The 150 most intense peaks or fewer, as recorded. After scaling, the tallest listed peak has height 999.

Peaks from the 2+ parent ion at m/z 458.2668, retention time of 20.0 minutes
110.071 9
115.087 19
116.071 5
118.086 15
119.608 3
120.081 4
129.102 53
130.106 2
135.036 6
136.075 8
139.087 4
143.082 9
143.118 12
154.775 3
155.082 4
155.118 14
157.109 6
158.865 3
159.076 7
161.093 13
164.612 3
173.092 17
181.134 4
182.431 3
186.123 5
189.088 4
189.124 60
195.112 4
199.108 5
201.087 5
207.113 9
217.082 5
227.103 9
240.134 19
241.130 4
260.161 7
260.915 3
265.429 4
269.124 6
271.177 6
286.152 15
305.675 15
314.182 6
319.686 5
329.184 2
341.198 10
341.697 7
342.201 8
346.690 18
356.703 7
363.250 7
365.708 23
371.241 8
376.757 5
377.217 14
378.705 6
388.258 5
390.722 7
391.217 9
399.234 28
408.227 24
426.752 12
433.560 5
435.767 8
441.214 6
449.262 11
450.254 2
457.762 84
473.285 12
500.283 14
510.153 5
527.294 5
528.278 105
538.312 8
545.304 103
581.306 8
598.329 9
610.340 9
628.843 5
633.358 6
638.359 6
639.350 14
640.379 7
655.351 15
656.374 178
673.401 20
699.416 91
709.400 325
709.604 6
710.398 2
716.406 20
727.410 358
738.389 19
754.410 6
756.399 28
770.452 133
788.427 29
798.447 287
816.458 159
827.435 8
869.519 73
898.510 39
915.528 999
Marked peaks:
  118.09 y1 +V
  189.12 y2 +A
  260.16 y3 +A
  388.26 y4 +K
  286.15 b2 +RE
  399.23 b3 +I
  528.28 b4 +E
  656.37 b5 +K
  727.41 b6 +A
  798.45 b7 +A
  269.12 b2-NH3
  638.36 b5-H2O
  639.35 b5-NH3
  319.69 b5-H2O^2
  709.40 b6-H2O
  390.72 b7-H2O^2
  391.22 b7-NH3^2
  371.24 a3
  500.28 a4
  699.42 a6
  770.45 a7
  449.26 prec-H2O^2
  915.53 prec
  115.09 internal-AA-CO
  143.08 internal-AA
  271.18 internal-KAA
  329.18 internal-EKA
  710.40 b6-H2O isotope
Candidate: REIEKAAV (confidence 99%)
Modified residues: none
Precursor error: +0.6 ppm
Intensity explained: 71%
Bond coverage: 6 of 7
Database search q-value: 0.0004
Protein: F-BAR domain only protein 2 (FCHO2, Q0JRZ9)
Protein positions: 161-168
Taxon: Homo sapiens

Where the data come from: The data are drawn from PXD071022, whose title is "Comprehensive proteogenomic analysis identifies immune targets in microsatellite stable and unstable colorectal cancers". The sample was prepared from Homo sapiens. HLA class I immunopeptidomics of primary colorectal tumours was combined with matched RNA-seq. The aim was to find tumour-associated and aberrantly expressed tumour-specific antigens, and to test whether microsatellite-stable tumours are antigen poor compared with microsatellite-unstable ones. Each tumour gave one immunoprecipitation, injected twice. Conditions of this sample: material: primary tumor tissue (large intestine); clinical group: colorectal adenocarcinoma; extract: HLA class I peptides (W6/32 immunoprecipitation). Data were acquired on peptides that had not been treated with a protease. For these measurements the instrument was Orbitrap Ascend.